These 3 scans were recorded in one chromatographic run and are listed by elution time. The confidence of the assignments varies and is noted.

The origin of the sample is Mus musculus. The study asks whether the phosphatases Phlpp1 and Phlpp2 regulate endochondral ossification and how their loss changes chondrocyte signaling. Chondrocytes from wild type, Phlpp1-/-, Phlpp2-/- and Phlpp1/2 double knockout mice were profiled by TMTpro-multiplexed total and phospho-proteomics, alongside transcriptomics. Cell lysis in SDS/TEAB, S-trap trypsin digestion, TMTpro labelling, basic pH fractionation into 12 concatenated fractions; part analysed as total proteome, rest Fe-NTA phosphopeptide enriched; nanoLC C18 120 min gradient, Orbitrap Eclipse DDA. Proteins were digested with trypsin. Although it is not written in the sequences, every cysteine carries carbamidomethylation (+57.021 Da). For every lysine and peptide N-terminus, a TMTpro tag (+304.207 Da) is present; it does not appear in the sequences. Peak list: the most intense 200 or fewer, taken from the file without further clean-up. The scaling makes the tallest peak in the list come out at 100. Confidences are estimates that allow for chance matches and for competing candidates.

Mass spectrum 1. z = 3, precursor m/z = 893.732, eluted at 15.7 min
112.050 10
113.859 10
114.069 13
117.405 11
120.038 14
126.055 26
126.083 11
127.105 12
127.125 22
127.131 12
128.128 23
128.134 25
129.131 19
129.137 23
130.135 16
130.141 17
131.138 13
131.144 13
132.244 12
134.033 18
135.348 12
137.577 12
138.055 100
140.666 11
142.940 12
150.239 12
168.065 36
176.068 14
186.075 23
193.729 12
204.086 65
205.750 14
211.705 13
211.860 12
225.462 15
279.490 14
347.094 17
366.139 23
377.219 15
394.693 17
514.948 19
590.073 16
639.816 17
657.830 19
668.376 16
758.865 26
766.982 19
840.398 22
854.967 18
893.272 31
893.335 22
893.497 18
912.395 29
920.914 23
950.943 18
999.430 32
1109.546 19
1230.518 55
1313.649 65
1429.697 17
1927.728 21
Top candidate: SSSTSSSGSSTSTGSSSGSSSSSASSR as its M+1 isotope (prob. 60%); none of these (prob. 40%)
Precursor neutral mass: 2678.174 Da (M+1 peak)
Peak identities: [(127.125, "reporter ion"), (127.131, "reporter ion"), (128.128, "reporter ion"), (128.134, "reporter ion"), (129.131, "reporter ion"), (129.137, "reporter ion"), (130.135, "reporter ion"), (130.141, "reporter ion"), (131.138, "reporter ion"), (131.144, "reporter ion"), (912.395, "y10"), (999.430, "y11"), (1230.518, "y14")]

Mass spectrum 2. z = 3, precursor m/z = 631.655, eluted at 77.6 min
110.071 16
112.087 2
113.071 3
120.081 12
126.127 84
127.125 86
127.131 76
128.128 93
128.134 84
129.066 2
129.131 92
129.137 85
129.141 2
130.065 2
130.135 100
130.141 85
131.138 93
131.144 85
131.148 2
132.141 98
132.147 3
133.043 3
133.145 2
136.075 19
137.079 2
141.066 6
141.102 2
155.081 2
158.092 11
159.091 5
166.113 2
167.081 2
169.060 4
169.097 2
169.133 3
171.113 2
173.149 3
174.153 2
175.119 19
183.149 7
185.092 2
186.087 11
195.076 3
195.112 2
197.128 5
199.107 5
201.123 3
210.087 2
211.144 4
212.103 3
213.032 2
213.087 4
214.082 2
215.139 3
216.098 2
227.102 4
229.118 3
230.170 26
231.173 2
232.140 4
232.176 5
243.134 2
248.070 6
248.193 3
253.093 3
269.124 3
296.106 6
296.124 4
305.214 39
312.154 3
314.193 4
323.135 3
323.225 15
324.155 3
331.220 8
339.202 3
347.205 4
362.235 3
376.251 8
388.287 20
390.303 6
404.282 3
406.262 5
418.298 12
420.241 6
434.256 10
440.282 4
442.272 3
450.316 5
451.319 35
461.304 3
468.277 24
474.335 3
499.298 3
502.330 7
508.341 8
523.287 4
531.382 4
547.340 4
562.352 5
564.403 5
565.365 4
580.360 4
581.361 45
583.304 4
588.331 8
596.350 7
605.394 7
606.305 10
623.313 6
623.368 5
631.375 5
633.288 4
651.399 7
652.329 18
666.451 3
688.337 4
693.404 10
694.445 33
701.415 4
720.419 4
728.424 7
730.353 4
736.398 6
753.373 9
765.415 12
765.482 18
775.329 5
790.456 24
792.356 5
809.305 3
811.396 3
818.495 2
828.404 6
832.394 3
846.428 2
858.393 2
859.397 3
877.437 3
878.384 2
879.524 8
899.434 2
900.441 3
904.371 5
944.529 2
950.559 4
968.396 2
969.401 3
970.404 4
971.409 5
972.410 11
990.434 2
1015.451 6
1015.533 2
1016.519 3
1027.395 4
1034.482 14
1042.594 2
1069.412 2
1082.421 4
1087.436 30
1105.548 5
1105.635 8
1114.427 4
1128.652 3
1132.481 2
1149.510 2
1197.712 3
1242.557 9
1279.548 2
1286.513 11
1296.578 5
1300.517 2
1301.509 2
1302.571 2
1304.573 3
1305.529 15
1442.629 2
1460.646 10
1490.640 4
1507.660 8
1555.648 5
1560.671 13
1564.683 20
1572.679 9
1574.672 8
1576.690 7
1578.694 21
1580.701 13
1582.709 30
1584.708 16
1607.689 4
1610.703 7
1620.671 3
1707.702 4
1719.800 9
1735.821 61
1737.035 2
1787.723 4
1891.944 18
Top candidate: EWQELDDAEK with a sodium ion in place of a proton (+21.982 Da) (unlocalised) (prob. 40%); none of these (prob. 60%)
Precursor neutral mass: 1891.943 Da
Peak identities: [(126.127, "reporter ion"), (127.125, "reporter ion"), (127.131, "reporter ion"), (128.128, "reporter ion"), (128.134, "reporter ion"), (129.131, "reporter ion"), (129.137, "reporter ion"), (129.141, "reporter ion"), (130.135, "reporter ion"), (130.141, "reporter ion"), (131.138, "reporter ion"), (131.144, "reporter ion"), (131.148, "reporter ion"), (132.141, "reporter ion"), (132.147, "reporter ion"), (133.145, "reporter ion"), (159.091, "imm W"), (305.214, "whole tag"), (406.262, "a1"), (434.256, "b1"), (451.319, "y1"), (562.352, "y2-H2O"), (580.360, "y2"), (651.399, "y3"), (730.353, "y9++"), (877.437, "b4"), (1016.519, "y6"), (1105.548, "b6"), (1242.557, "b7"), (1296.578, "b8-NH3"), (1442.629, "b9")]

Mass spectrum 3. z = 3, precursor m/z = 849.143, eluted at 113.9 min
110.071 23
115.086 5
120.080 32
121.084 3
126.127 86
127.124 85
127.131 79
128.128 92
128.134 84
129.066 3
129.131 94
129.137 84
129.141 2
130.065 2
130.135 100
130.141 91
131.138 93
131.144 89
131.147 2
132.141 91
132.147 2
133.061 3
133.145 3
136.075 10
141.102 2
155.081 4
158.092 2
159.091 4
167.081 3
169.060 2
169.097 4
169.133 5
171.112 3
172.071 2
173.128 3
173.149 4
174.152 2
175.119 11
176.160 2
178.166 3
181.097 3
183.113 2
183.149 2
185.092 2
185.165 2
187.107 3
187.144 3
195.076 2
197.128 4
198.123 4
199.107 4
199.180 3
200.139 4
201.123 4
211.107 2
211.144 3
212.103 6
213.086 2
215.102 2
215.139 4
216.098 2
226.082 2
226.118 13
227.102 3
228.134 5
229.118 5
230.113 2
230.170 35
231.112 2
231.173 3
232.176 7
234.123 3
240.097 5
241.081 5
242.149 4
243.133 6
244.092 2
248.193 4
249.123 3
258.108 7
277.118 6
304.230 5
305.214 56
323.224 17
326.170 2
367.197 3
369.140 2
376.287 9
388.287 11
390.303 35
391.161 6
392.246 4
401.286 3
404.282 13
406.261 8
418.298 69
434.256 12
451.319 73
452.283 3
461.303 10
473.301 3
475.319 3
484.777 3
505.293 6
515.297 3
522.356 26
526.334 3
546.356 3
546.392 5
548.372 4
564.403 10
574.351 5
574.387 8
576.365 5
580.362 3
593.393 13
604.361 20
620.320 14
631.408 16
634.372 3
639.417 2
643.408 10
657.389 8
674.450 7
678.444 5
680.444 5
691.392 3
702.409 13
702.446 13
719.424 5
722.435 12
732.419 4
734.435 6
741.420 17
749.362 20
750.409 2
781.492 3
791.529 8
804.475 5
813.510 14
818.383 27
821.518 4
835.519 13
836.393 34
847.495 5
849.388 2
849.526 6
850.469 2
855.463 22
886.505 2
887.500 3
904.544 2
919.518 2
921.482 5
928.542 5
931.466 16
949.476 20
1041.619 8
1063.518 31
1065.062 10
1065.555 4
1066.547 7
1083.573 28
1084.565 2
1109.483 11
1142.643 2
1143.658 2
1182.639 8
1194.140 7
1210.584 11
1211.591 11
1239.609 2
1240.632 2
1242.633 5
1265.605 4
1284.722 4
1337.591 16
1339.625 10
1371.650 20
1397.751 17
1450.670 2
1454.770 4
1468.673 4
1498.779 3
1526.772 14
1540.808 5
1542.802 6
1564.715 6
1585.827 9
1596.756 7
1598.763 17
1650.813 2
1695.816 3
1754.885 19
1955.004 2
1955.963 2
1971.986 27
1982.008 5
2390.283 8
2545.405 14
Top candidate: LPQFGISTPGSDLDINIK and a sodium ion in place of a proton (+21.982 Da), position not fixed by the fragments (prob. 90%)
Organism: Mus musculus
Precursor neutral mass: 2544.407 Da
Peak identities: [(120.080, "imm F"), (121.084, "imm F isotope"), (126.127, "reporter ion"), (127.124, "reporter ion"), (127.131, "reporter ion"), (128.128, "reporter ion"), (128.134, "reporter ion"), (129.131, "reporter ion"), (129.137, "reporter ion"), (129.141, "reporter ion"), (130.135, "reporter ion"), (130.141, "reporter ion"), (131.138, "reporter ion"), (131.144, "reporter ion"), (131.147, "reporter ion"), (132.141, "reporter ion"), (132.147, "reporter ion"), (133.145, "reporter ion"), (305.214, "whole tag"), (390.303, "a1"), (418.298, "b1"), (451.319, "y1"), (546.392, "y2-H2O"), (564.403, "y2"), (643.408, "b3"), (678.444, "y3"), (791.529, "y4"), (847.495, "b5"), (928.542, "y5"), (1041.619, "y6"), (1284.722, "b10-H2O"), (1397.751, "y10"), (1585.827, "y12"), (1754.885, "b14"), (1982.008, "b16"), (2545.405, "precursor")]